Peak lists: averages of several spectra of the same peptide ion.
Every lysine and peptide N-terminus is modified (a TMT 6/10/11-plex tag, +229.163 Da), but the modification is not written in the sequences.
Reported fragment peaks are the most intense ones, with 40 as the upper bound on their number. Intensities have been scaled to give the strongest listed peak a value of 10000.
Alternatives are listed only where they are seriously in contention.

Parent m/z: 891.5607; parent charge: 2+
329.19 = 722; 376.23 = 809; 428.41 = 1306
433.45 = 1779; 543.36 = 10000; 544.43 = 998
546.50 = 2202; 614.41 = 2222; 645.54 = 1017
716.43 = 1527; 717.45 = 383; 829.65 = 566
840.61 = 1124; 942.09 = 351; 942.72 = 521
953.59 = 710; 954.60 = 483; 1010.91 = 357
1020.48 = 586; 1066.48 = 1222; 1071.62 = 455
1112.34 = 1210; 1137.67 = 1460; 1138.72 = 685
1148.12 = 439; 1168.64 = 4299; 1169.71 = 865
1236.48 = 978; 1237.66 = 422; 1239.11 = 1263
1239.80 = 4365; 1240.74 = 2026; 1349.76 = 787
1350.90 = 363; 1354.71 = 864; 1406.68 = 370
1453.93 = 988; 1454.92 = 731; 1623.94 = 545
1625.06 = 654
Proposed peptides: {"VVDAPEILAVIGK": "99%"}
Modifications: only the fixed ones
Share of listed intensity explained: 90%
Order not shown by the fragments: none
Explained peaks:
376.23: y1
433.45: y2
546.50: y3
645.54: y4
716.43: y5
829.65: y6
942.72: y7
1071.62: y8
1168.64: y9
1239.80: y10
1354.71: y11
1453.93: y12
329.19: b1
428.41: b2
543.36: b3
614.41: b4
840.61: b6
953.59: b7
1066.48: b8
1137.67: b9
1236.48: b10
1349.76: b11
1406.68: b12
544.43: b3 iso1
717.45: y5 iso1
954.60: b7 iso1
1138.72: b9 iso1
1169.71: y9 iso1
1237.66: b10 iso1
1240.74: y10 iso1
1350.90: b11 iso1
1454.92: y12 iso1

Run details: Biological source: Zea mays. MS/MS fragmentation: CID. MS2 resolution: low (0.5 m/z tolerance).